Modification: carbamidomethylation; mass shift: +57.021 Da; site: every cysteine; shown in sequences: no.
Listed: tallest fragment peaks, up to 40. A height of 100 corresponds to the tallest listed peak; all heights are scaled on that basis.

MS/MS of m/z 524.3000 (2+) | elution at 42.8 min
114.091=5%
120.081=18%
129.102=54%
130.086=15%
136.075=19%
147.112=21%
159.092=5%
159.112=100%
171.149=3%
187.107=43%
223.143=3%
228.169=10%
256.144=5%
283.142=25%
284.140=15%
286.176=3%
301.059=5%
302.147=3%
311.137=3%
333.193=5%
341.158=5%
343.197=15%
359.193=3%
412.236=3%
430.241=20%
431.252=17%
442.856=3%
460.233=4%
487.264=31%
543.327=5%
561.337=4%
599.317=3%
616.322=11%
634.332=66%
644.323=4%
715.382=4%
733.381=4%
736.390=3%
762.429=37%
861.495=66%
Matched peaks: y1 +K 147.112; y2 +W 333.193; y3 +P 430.241; y4 +G 487.264; y5 +F 634.332; y6 +K 762.429; y7 +V 861.495; y7++ 431.252; b2 +SV 187.107; b3 +V 286.176; b5 +KF 561.337; y1-H2O 129.102; y1-NH3 130.086; y3-H2O 412.236; b5-H2O 543.327; a2 159.112; internal VK 228.169; internal PW-CO 256.144; internal PW 284.140; internal FGP 302.147; internal GPW 341.158; imm. F 120.081; imm. W 159.092
First choice: SVVKFGPWK (prob. 99%)
Modifications: none
Calculated monoisotopic mass: 1046.5913 Da
Error: -5.6 ppm
From protein: BTB/POZ domain-containing protein KCTD14 (KCTD14, Q9BQ13)
Precursor neutral mass: 1046.585 Da

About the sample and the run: Sample species: Homo sapiens. Proteolytic enzyme: trypsin. The fragmentation method was HCD.